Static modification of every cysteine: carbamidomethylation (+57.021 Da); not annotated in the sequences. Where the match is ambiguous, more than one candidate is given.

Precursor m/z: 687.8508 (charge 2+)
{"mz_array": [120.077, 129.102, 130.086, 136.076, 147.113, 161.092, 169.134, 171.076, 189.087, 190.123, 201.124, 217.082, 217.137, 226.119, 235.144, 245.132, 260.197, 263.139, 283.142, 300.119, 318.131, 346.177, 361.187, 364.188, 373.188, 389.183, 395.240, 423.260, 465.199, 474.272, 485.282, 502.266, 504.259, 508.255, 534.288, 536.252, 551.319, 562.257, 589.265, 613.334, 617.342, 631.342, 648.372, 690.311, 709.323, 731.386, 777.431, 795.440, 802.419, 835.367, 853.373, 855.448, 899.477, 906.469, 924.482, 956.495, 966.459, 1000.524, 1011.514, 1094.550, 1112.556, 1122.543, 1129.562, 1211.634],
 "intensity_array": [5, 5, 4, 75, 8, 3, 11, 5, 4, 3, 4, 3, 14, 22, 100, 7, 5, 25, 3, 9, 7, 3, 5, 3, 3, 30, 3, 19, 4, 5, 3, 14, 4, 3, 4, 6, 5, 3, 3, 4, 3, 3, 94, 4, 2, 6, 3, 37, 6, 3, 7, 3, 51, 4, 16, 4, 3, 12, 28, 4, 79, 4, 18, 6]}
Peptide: YVTSEFPQYLK
ID confidence: 0.99
Chemical formula: C66H95N13O19
Matched intensity: 77%
Backbone bonds with an ion: 10 of 10
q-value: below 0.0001
Neutral mass: 1373.687 Da
Residues the ladder does not order: none
Fragment annotation: 129.102 is y1-H2O, 130.086 is y1-NH3, 136.076 is Imm-Y, 147.113 is y1, 161.092 is internal TS-CO, 171.076 is internal TS-H2O, 189.087 is internal TS, 201.124 is internal VT, 217.082 is internal SE, 226.119 is internal PQ, 235.144 is a2, 245.132 is b2-H2O, 260.197 is y2, 263.139 is b2, 300.119 is internal TSE-H2O, 318.131 is internal TSE, 346.177 is b3-H2O, 364.188 is b3, 373.188 is internal FPQ, 389.183 is internal PQY, 423.260 is y3, 465.199 is internal TSEF, 502.266 is internal PQYL, 534.288 is y4-NH3, 536.252 is internal FPQY, 551.319 is y4, 631.342 is y5-NH3, 648.372 is y5, 709.323 is b6-H2O, 795.440 is y6, 906.469 is y7-H2O, 924.482 is y7, 1011.514 is y8, 1094.550 is y9-H2O, 1112.556 is y9, 1211.634 is y10
Apparently also in the isolation window: LMETPANLMTPR [z=2] - 504.259 is y4, 617.342 is y5, 731.386 is y6, 802.419 is y7, 899.477 is y8, 1000.524 is y9, 1129.562 is y10

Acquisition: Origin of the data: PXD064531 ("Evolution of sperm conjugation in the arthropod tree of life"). The sample: organism: Cuerna striata; material: spermatostyles (pooled from several males); extract: SDS-PAGE gel slice, in-gel tryptic digest; fraction: gel slice 3. The peptides come from proteins digested with trypsin. The instrument used was Orbitrap Fusion Lumos.